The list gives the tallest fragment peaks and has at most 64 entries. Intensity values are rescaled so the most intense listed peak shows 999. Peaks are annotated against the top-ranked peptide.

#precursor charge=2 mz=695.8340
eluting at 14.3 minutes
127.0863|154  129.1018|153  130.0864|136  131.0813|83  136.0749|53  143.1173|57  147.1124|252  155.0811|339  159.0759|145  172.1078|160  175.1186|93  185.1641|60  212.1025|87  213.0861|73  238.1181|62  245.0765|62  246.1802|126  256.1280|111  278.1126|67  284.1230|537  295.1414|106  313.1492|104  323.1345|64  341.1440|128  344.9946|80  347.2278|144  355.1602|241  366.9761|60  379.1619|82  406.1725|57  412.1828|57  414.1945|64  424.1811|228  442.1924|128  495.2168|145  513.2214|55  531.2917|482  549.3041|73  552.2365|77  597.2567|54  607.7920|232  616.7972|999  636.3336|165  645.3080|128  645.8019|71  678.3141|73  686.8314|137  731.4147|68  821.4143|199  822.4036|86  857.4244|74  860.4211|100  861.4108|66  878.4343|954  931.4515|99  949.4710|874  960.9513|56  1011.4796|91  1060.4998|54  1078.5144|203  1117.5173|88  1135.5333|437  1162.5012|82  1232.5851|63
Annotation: 147.1124 -> y1, 246.1802 -> y2, 347.2278 -> y3, 549.3041 -> y4, 636.3336 -> y5, 821.4143 -> y7, 878.4343 -> y8, 949.4710 -> y9, 1078.5144 -> y10, 1135.5333 -> y11, 1232.5851 -> y12, 616.7972 -> y12^2+, 645.3080 -> y13^2+, 159.0759 -> b2, 256.1280 -> b3, 313.1492 -> b4, 442.1924 -> b5, 129.1018 -> y1-H2O, 130.0864 -> y1-NH3, 531.2917 -> y4-H2O, 860.4211 -> y8-H2O, 861.4108 -> y8-NH3, 1060.4998 -> y10-H2O, 1117.5173 -> y11-H2O, 607.7920 -> y12-H2O^2+, 238.1181 -> b3-H2O, 295.1414 -> b4-H2O, 424.1811 -> b5-H2O, 495.2168 -> b6-H2O, 552.2365 -> b7-H2O, 131.0813 -> a2, 414.1945 -> a5, 686.8314 -> prec-H2O^2+, 127.0863 -> int. GP-CO, 155.0811 -> int. GP, 212.1025 -> int. GPG, 284.1230 -> int. PGE, 341.1440 -> int. GPGE, 355.1602 -> int. PGEA, 412.1828 -> int. PGEAG
Candidates:
1) TGPGEAGGQSW[+15.9949]TVK [probable]
PTMs: oxidation on W11
Formula: C59H91N17O22
Calculated monoisotopic mass: 1389.6525 Da
Backbone bonds with an ion: 12 of 13
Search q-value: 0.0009
Observed mass: 1389.653 Da
Order not shown by the fragments: G8-Q9

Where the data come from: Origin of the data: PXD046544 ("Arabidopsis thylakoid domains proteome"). The origin of the sample is Arabidopsis thaliana. Conditions of this sample: strain: Col-0; genotype: wild type; material: thylakoid stroma lamellae fraction. The protease used was trypsin. Spectra from Q Exactive, fragmentation method HCD.